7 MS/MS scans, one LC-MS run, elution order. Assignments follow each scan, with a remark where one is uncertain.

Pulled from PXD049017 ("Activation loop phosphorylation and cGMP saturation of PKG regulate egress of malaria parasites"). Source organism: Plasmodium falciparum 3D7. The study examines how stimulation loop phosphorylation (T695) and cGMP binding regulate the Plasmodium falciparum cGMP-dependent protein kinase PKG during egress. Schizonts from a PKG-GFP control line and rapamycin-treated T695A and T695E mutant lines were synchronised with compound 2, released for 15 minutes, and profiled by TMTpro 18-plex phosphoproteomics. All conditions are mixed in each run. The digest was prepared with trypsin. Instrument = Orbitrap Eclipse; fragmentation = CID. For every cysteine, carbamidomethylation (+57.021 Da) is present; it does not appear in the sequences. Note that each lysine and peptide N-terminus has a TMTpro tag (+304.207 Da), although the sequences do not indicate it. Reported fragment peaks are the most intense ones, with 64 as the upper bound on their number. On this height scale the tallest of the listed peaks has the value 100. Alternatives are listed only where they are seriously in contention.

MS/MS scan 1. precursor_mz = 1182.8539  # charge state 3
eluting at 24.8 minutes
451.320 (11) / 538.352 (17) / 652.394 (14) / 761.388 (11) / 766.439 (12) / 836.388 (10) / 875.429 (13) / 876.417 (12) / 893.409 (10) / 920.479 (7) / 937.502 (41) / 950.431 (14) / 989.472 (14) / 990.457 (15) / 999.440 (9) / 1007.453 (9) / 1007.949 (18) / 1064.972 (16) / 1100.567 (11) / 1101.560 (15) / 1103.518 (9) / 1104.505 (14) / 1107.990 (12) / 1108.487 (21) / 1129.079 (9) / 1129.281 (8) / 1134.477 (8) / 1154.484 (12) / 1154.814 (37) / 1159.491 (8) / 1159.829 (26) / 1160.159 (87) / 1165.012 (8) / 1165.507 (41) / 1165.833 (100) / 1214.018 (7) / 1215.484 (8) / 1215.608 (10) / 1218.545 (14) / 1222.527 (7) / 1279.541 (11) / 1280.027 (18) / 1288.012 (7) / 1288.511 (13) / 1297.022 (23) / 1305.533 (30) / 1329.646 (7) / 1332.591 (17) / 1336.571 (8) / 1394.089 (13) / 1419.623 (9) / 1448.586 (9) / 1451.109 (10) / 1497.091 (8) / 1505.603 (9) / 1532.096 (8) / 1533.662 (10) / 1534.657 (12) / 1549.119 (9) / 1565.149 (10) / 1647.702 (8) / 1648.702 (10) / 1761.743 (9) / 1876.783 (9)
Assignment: NNNNNNNIDNT(+79.97)ELNGMIEEDT(+79.97)GNSK (likely)
Neutral mass: 3545.540 Da
Annotation:
- y1, 451.320
- y2, 538.352
- y3, 652.394
- b4, 761.388
- b5, 875.429
- b6, 989.472
- b7, 1103.518
- y18 2+, 1222.527
- y19 2+, 1279.541
- y20 2+, 1336.571

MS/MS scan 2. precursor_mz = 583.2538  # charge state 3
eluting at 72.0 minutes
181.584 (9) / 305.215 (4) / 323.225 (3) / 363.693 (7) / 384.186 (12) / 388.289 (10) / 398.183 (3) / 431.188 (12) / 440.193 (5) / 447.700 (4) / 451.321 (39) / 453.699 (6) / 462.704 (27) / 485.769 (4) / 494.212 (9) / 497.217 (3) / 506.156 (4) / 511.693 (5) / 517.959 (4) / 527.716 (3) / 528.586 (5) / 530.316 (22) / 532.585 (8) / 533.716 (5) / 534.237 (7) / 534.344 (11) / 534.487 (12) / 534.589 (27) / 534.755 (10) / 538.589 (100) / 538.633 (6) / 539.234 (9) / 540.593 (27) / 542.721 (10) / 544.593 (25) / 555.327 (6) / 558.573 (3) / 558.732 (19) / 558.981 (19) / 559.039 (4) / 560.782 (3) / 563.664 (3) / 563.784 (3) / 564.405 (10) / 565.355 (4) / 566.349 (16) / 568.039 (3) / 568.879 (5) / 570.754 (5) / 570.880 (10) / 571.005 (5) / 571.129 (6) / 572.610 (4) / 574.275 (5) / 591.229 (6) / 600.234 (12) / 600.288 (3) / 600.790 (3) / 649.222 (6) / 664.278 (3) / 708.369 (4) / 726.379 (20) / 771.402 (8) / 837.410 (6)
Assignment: unassigned
Neutral mass: 1746.740 Da

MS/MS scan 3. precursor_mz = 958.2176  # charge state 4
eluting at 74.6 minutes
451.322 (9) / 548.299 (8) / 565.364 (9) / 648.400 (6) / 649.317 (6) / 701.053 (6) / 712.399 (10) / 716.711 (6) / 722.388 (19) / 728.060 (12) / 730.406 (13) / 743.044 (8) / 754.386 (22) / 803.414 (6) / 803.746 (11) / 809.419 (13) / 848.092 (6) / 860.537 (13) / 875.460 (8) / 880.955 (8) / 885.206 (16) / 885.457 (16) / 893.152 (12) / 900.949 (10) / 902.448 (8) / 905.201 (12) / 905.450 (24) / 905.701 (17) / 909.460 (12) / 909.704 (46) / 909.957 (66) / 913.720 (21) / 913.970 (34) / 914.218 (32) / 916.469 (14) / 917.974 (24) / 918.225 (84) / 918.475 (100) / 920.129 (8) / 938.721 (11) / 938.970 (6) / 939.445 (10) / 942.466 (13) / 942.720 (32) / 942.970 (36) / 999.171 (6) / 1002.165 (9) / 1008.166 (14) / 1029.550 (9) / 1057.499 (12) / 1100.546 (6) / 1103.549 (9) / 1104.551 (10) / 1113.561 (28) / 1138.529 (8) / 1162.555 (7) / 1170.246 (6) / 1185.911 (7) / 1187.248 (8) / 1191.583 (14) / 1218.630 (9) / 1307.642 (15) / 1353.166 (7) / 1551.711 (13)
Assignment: no reliable match
Neutral mass: 3828.841 Da

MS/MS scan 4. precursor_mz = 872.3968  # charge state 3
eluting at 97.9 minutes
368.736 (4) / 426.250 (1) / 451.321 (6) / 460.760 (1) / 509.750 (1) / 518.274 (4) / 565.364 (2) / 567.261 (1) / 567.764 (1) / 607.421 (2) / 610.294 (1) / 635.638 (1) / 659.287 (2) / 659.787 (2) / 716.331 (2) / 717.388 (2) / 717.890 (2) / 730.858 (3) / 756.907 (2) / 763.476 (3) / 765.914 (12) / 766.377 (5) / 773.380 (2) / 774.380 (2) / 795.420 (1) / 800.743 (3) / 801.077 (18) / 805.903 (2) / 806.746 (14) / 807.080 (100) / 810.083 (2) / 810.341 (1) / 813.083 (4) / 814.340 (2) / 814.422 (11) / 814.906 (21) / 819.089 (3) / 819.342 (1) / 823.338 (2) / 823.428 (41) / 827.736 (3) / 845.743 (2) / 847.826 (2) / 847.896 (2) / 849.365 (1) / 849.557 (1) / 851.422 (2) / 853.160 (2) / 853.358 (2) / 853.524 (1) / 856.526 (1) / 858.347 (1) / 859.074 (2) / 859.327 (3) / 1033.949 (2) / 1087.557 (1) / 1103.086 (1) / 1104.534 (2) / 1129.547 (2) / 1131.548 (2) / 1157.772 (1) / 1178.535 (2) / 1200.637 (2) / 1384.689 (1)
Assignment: no confident match
Neutral mass: 2614.169 Da

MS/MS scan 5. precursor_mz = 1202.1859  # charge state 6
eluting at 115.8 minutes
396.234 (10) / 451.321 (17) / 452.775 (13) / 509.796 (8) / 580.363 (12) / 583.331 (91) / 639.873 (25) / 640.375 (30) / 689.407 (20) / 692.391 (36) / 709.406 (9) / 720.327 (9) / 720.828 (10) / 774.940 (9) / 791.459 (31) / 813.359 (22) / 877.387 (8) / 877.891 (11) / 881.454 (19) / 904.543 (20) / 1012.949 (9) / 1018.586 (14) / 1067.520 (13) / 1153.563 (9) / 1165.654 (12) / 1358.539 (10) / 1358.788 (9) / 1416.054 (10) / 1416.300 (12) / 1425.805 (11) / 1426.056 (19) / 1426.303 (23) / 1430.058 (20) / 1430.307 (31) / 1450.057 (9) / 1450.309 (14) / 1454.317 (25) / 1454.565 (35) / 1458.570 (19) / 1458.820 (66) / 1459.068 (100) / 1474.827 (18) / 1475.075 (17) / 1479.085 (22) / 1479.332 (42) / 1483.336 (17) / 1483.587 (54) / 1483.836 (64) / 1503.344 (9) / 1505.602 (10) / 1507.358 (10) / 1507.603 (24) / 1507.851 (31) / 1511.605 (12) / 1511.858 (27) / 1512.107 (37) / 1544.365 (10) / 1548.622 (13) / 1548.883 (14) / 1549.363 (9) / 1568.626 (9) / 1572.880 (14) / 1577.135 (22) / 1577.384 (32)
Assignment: no confident match
Neutral mass: 7207.072 Da

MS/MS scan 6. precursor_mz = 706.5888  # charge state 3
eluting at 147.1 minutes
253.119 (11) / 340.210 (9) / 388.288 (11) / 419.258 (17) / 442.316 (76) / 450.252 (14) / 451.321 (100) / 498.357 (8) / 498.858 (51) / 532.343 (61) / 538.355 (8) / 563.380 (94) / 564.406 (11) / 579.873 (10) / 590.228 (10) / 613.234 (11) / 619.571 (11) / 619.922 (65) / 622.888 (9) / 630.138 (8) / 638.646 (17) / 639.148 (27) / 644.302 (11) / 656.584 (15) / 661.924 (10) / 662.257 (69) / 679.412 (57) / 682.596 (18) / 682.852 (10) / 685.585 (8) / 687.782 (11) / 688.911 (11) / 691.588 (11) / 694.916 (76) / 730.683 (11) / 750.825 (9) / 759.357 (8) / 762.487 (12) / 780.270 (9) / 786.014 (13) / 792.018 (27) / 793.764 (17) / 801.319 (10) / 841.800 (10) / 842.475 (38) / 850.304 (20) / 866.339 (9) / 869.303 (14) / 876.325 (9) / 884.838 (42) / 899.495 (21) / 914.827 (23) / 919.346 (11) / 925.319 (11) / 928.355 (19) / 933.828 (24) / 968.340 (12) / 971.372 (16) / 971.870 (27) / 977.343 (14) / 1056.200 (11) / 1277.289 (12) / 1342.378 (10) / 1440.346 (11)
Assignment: unidentified
Neutral mass: 2116.745 Da

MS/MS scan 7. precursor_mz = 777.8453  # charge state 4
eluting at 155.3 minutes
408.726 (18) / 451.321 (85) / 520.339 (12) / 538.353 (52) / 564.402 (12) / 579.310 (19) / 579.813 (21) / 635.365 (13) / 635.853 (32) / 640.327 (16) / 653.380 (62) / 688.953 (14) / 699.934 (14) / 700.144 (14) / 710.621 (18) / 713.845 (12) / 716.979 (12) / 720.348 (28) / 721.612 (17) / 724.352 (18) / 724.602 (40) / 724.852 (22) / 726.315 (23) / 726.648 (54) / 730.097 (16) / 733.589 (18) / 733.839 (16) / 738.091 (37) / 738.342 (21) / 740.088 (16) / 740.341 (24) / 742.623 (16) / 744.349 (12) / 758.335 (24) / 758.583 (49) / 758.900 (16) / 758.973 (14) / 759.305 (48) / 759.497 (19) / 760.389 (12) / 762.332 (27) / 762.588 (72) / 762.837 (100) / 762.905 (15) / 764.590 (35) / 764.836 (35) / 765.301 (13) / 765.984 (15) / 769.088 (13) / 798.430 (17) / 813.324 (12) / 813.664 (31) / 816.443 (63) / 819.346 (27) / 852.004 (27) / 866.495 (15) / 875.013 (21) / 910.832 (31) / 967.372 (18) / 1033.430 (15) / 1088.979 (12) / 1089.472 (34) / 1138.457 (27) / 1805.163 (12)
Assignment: unknown
Neutral mass: 3107.352 Da